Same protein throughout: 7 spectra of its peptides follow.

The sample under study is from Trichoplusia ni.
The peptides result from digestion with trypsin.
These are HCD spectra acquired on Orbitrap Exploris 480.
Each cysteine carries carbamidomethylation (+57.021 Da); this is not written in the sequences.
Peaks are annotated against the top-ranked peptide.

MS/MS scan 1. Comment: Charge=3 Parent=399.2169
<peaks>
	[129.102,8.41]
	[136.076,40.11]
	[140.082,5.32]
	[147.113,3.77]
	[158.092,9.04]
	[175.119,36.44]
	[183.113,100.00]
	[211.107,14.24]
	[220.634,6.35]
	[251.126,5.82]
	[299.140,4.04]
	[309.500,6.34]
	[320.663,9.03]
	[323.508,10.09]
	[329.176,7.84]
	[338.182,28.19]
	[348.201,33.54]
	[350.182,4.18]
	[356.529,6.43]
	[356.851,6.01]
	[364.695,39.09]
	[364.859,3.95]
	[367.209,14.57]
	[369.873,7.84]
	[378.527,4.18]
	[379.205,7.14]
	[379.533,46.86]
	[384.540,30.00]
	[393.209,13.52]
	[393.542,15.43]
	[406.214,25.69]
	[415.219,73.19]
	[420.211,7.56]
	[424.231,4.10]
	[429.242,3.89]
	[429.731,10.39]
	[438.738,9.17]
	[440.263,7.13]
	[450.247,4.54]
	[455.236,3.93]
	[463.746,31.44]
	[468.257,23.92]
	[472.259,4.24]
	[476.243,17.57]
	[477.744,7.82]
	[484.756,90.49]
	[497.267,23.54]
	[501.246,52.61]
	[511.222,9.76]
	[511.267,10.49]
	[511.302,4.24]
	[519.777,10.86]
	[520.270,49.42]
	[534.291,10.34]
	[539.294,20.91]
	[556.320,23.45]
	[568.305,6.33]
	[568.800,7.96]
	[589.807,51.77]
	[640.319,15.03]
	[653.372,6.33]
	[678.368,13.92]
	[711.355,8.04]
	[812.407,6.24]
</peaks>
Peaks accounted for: immonium Y 136.076 | y1-NH3 158.092 | y1 175.119 | a2 183.113 | b2 211.107 | y3^2 251.126 | y4-NH3^2 320.663 | y4^2 329.176 | y2 338.182 | b6^2 348.201 | b3-NH3 350.182 | y5^2 364.695 | b3 367.209 | precursor-H2O^3 393.209 | precursor-NH3^3 393.542 | y6-H2O^2 406.214 | y6^2 415.219 | b7^2 429.731 | a4 440.263 | b4-H2O 450.247 | b4 468.257 | y7-NH3^2 484.756 | y3 501.246 | b8^2 511.267 | a5 511.302 | y8-NH3^2 534.291 | b5 539.294 | y4-NH3 640.319 | b6-NH3 678.368 | y5-NH3 711.355 | y6-NH3 812.407
Sequence: [-17.0265]-QVRTARYYR - 99%

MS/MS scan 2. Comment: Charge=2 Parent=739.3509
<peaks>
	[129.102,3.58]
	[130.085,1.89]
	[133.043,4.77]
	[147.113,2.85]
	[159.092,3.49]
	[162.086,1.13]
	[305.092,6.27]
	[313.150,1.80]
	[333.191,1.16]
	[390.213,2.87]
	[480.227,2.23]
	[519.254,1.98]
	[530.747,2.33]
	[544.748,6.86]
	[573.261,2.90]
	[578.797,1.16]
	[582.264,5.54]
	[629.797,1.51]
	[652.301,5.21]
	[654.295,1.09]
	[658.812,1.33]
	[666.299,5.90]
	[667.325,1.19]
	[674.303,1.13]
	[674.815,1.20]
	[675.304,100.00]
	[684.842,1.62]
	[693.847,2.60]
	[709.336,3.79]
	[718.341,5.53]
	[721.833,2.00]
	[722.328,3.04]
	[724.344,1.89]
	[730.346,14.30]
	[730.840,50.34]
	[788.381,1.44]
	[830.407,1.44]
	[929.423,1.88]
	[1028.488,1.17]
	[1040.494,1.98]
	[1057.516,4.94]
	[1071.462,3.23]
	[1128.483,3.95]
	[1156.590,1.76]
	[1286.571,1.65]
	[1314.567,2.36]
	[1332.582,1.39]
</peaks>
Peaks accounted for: y1-H2O 129.102 | y1-NH3 130.085 | immonium C(cam) 133.043 | y1 147.113 | immonium W 159.092 | b3 305.092 | y2 333.191 | y3 390.213 | b9^2 480.227 | y4 519.254 | b10^2 544.748 | b11^2 573.261 | y10-NH3^2 578.797 | y11-NH3^2 658.812 | b12^2 666.299 | y11^2 667.325 | b7 674.303 | precursor-H2O^2 730.346 | precursor-NH3^2 730.840 | b8 830.407 | y9-NH3 1057.516 | b10-NH3 1071.462 | b11-NH3 1128.483 | y10-NH3 1156.590 | b12-NH3 1314.567
Sequence: SGCVGGRREEGWK - 99%

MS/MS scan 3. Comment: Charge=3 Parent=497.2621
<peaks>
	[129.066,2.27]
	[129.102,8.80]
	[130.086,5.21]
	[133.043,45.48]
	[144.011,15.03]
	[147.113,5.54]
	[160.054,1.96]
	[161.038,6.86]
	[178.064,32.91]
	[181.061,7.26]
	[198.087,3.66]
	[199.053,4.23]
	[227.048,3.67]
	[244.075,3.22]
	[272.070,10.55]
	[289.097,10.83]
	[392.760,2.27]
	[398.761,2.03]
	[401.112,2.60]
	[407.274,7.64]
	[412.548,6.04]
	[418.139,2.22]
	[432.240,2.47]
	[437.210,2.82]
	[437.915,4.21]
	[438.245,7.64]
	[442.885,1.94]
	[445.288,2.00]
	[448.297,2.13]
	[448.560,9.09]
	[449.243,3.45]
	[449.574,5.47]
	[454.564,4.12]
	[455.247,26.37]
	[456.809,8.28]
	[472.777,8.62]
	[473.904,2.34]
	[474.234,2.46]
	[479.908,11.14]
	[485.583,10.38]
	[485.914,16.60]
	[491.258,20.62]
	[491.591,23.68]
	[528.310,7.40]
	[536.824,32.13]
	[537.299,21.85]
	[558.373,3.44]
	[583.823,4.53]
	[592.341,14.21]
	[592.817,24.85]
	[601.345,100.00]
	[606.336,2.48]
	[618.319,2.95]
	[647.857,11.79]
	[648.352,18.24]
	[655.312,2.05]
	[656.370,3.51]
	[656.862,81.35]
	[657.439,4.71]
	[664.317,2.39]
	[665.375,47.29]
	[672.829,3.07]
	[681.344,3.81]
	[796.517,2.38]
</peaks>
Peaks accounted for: y1-H2O 129.102 | y1-NH3 130.086 | a1 133.043 | y1 147.113 | b2-NH3 272.070 | b2 289.097 | y7-NH3^2 398.761 | b3-NH3 401.112 | y7^2 407.274 | b3 418.139 | y4 445.288 | y8-NH3^2 448.297 | y8^2 456.809 | precursor-H2O^3 491.258 | precursor-NH3^3 491.591 | y9-NH3^2 528.310 | y9^2 536.824 | y5 558.373 | y10-H2O^2 592.341 | y10^2 601.345 | y11-H2O^2 656.370 | y11-NH3^2 656.862 | y6 657.439 | y11^2 665.375 | y7-NH3 796.517
Sequence: CQECVRVIRAAK - 99%

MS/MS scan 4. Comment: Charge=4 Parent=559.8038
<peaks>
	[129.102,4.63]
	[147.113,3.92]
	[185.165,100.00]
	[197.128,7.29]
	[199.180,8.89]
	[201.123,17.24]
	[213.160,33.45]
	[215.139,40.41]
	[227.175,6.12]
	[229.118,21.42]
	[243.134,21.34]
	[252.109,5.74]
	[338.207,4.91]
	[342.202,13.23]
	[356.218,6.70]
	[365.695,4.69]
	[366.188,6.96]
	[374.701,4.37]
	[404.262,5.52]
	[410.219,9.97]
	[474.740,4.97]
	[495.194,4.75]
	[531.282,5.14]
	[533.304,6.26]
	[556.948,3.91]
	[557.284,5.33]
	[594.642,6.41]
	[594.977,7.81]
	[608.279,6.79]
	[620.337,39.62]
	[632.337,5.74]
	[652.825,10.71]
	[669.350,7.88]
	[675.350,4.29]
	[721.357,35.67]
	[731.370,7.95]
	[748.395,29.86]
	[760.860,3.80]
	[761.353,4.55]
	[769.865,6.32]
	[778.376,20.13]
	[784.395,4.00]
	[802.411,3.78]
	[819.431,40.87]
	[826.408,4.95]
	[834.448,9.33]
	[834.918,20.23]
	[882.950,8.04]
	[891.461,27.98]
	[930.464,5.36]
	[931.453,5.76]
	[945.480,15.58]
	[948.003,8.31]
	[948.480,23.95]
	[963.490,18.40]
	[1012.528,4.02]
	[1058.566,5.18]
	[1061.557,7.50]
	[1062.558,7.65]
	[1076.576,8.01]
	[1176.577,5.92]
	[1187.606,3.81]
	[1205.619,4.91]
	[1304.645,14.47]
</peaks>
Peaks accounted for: y1-H2O 129.102 | y1 147.113 | a2 185.165 | int. IL-CO 199.180 | int. VE-CO 201.123 | b2 213.160 | int. EI-CO 215.139 | int. IL 227.175 | int. VE 229.118 | int. EI 243.134 | int. NH 252.109 | int. EIL-H2O 338.207 | b3 342.202 | int. EIL 356.218 | y6-H2O^2 365.695 | y6-NH3^2 366.188 | y6^2 374.701 | y3 404.262 | y7^2 410.219 | y8^2 474.740 | y9^2 531.282 | y4 533.304 | y15^3 556.948 | y15^3 13C 557.284 | y16^3 594.642 | y16^3 13C 594.977 | y5 620.337 | y17^3 632.337 | y12^2 652.825 | y18^3 675.350 | y13^2 721.357 | y6-NH3 731.370 | y6 748.395 | y14-NH3^2 769.865 | y14^2 778.376 | y7-NH3 802.411 | y7 819.431 | y15-NH3^2 826.408 | y15^2 834.918 | y16-NH3^2 882.950 | y16^2 891.461 | y8-H2O 930.464 | y8-NH3 931.453 | y17^2 948.003 | y8 948.480 | y18^2 1012.528 | y9 1061.557 | y9 13C 1062.558 | y10 1176.577 | y12 1304.645
Sequence: IVEILLNHGADIEAQSERTK - 99%

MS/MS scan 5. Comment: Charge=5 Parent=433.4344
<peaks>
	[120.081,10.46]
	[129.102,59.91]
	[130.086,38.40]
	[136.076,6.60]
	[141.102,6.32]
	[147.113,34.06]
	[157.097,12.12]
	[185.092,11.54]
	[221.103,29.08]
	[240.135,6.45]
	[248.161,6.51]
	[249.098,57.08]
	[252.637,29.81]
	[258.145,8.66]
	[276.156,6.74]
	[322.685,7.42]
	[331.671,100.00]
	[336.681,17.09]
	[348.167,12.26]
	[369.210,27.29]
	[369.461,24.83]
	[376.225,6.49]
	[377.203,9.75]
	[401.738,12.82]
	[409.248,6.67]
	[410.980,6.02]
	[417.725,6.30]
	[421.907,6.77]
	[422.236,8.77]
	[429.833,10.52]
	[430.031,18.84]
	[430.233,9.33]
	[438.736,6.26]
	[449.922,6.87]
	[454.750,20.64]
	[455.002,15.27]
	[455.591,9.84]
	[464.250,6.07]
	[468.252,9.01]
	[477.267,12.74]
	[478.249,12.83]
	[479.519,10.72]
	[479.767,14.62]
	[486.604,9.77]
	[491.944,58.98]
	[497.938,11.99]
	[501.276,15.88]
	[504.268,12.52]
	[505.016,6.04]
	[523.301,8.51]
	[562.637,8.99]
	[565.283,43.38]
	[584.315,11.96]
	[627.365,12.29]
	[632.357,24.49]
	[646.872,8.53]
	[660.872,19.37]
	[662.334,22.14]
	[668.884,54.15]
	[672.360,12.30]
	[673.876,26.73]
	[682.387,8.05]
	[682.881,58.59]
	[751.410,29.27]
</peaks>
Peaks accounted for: y1-H2O 129.102 | y1-NH3 130.086 | y1 147.113 | int. PS-CO 157.097 | int. PS 185.092 | a2 221.103 | b2 249.098 | b4^2 252.637 | y2-H2O 258.145 | y2 276.156 | y6^2 331.671 | b6^2 336.681 | b3 348.167 | y3 377.203 | b11^3 421.907 | precursor-H2O^5 429.833 | precursor-NH3^5 430.031 | precursor-NH3^5 13C 430.233 | b12^3 455.591 | y4 478.249 | y13^3 497.938 | b13^3 501.276 | b4 504.268 | b15^3 562.637 | y5 565.283 | b11^2 632.357 | y6 662.334 | b6 672.360 | b12-H2O^2 673.876 | b12^2 682.881 | b13^2 751.410
Sequence: [-17.0265]-QHVRPAPPRLQTHPSTTEK - 99%

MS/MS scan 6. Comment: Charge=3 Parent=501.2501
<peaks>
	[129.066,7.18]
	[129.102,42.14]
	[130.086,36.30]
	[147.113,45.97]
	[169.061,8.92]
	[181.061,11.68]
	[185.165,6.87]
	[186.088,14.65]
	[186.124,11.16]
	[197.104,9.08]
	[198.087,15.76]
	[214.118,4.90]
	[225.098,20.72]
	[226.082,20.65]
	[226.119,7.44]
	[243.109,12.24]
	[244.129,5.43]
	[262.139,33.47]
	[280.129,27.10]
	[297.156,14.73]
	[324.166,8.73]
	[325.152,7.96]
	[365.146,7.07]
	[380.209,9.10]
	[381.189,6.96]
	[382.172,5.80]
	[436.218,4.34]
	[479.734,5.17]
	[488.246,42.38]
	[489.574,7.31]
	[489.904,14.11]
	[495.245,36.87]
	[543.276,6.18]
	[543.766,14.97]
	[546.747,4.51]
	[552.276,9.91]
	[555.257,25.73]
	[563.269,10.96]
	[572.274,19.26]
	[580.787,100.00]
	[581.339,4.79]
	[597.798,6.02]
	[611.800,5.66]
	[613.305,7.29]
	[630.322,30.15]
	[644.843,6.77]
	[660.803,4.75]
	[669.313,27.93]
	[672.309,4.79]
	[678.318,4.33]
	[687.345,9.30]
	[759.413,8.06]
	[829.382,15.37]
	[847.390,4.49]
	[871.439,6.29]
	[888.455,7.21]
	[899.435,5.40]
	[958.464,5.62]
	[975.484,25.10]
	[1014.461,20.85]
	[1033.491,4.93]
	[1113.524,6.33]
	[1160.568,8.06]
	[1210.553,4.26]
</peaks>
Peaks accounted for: y1-H2O 129.102 | y1-NH3 130.086 | y1 147.113 | int. GQ 186.088 | int. NV-CO 186.124 | int. NV 214.118 | b2-H2O 225.098 | b2-NH3 226.082 | b2 243.109 | y2-H2O 244.129 | y2 262.139 | b3-H2O 324.166 | b3-NH3 325.152 | y6^2 380.209 | b4-H2O 381.189 | b4-NH3 382.172 | y7-NH3^2 436.218 | y8-NH3^2 479.734 | y8^2 488.246 | precursor-H2O^3 495.245 | y9-H2O^2 543.276 | y9-NH3^2 543.766 | y9^2 552.276 | b10-H2O^2 555.257 | y10-NH3^2 572.274 | y10^2 580.787 | b11-H2O^2 611.800 | y11^2 630.322 | b12-H2O^2 669.313 | b12^2 678.318 | y12^2 687.345 | y6 759.413 | y7 888.455 | y8-NH3 958.464 | y8 975.484 | y10 1160.568
Sequence: QNVGQSENRNIDK - 99%

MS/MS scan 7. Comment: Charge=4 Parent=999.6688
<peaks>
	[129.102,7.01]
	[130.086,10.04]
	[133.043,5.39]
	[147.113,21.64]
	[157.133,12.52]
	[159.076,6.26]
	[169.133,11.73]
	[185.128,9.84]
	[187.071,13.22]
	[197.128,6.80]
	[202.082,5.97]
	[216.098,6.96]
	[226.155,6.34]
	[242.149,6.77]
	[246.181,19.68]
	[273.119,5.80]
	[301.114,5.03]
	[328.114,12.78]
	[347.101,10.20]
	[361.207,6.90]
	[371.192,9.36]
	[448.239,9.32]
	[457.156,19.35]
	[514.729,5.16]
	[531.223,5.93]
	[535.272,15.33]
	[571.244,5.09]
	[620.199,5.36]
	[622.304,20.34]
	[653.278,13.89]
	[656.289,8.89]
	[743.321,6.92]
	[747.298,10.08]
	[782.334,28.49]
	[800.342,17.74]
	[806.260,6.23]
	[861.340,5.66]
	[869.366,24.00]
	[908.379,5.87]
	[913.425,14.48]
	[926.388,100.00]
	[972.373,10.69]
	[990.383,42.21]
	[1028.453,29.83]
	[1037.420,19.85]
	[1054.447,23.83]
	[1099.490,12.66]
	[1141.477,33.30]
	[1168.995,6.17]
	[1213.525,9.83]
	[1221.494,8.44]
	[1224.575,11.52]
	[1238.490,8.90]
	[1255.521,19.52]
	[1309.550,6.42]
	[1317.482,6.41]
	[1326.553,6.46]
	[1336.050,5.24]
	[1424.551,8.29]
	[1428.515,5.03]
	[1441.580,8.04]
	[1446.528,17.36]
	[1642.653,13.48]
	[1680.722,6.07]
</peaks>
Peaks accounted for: y1-H2O 129.102 | y1-NH3 130.086 | immonium C(cam) 133.043 | y1 147.113 | a2 157.133 | int. GE-CO 159.076 | int. PV-CO 169.133 | b2 185.128 | int. GE 187.071 | int. PV 197.128 | int. NS 202.082 | int. SQ 216.098 | int. PK 226.155 | b3 242.149 | y2 246.181 | int. ANS 273.119 | int. DAN 301.114 | int. PDD 328.114 | int. GEC 347.101 | y3 361.207 | b4 371.192 | y4 448.239 | int. EPDD 457.156 | b5 531.223 | y5 535.272 | y11^2 571.244 | y6 622.304 | int. PDDEPV 653.278 | int. PKEEGD 656.289 | b7 747.298 | y7 782.334 | b9 861.340 | y8 869.366 | y9-H2O 908.379 | y9 926.388 | b10-H2O 972.373 | b10 990.383 | y10-NH3 1037.420 | y10 1054.447 | y11 1141.477 | y23-NH3^2 1168.995 | b24^2 1221.494 | y12-NH3 1238.490 | y12 1255.521 | b13 1317.482 | y13 1326.553 | y14-NH3 1424.551 | b14-H2O 1428.515 | y14 1441.580 | b14 1446.528 | b16 1642.653 | y17-H2O 1680.722
Sequence: ALGECSEGGEPDDEPVPKEEGDSGIDANSQGSCSSSDVK - 99%

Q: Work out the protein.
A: Ankyrin repeat domain-containing protein 17 isoform X1 (LOC113496677, A0A7E5VUF2).